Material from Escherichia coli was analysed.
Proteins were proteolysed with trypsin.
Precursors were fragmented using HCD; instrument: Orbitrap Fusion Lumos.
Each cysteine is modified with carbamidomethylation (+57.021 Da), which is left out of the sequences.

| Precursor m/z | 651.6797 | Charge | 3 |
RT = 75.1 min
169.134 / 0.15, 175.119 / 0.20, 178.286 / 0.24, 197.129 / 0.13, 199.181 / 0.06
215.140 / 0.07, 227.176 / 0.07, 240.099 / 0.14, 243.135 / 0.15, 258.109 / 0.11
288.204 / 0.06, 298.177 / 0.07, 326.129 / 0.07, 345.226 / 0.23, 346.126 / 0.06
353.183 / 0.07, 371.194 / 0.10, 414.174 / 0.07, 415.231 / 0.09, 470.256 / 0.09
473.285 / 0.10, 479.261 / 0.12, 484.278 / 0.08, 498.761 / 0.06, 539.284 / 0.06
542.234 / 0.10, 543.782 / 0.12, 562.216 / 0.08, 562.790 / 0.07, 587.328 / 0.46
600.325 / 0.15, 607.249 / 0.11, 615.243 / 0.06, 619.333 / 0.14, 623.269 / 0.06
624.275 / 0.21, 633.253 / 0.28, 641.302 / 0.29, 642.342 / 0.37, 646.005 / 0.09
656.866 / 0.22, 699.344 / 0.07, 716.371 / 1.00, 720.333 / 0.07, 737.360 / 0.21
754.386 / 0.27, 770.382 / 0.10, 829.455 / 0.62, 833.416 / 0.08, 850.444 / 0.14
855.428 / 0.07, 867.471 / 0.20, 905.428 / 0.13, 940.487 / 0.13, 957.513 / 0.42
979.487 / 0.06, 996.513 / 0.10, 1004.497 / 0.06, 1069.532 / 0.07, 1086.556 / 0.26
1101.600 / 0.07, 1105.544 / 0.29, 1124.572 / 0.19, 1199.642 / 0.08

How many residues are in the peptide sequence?
17 residues long.

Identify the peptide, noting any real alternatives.
GNNQQVLLEQLENQGIR - confident

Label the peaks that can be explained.
175.119 is y1 | 288.204 is y2 | 345.226 is y3 | 473.285 is y4 | 587.328 is y5 | 716.371 is y6 | 829.455 is y7 | 415.231 is y7^2 | 957.513 is y8 | 479.261 is y8^2 | 1086.556 is y9 | 543.782 is y9^2 | 1199.642 is y10 | 600.325 is y10^2 | 656.866 is y11^2 | 414.174 is b4 | 542.234 is b5 | 641.302 is b6 | 754.386 is b7 | 867.471 is b8 | 996.513 is b9 | 1124.572 is b10 | 699.344 is y6-17 | 940.487 is y8-17 | 470.256 is y8-18^2 | 1069.532 is y9-17 | 624.275 is b6-17 | 737.360 is b7-17 | 850.444 is b8-17 | 979.487 is b9-17 | 646.005 is parent-17^3 | 199.181 is internal LL-28 | 215.140 is internal LE-28 | 227.176 is internal LL | 240.099 is internal EQ-18 | 243.135 is internal LE | 258.109 is internal EQ | 353.183 is internal LEQ-18 | 371.194 is internal LEQ | 484.278 is internal LLEQ

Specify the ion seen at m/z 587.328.
The peak at m/z 587.328 is the ion y5, which here means the last 5 residues (NQGIR), charge 1+.